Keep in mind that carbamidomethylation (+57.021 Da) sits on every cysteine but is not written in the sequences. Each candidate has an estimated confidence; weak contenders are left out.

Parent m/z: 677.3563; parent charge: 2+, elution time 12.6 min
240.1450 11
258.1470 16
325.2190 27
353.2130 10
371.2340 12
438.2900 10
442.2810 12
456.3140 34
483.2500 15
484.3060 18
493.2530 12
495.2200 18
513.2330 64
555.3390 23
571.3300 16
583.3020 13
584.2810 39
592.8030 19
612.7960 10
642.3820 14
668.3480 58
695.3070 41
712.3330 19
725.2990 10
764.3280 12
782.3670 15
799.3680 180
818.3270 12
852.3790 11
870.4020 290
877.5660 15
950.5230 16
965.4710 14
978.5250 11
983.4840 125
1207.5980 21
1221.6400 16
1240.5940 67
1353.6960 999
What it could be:
* LGSLLASQAHNDK [99%]
Chemical formula: C57H96N18O20; Precursor error: -5.0 ppm; Matched intensity: 88%; Bond coverage: 9 of 12; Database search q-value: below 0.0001; From protein: Uncharacterized protein (PDIGIT_LOCUS14184, A0A9W4URH7); Residues: 379-391; Observed mass: 1352.698 Da; Residues whose order the peaks leave open: L1-S3, N11-D12
Fragment matches:
b3: 258.1470
b4-18: 353.2130
b4: 371.2340
a5: 456.3140
y9-18^2+: 483.2500
b5: 484.3060
y4-18: 495.2200
y4: 513.2330
b6: 555.3390
y11-18^2+: 583.3020
y5: 584.2810
b7: 642.3820
precursor-18^2+: 668.3480
y6-17: 695.3070
y6: 712.3330
y7: 799.3680
y8-18: 852.3790
y8: 870.4020
y9-18: 965.4710
b10: 978.5250
y9: 983.4840
b12: 1207.5980
precursor: 1353.6960

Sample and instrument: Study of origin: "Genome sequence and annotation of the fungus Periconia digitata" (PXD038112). Sample: Periconia digitata. Sample conditions: strain: Y3 (CNCM I-4278); material: mycelium. Enzyme used for proteolysis: trypsin. Instrument of acquisition: timsTOF Pro.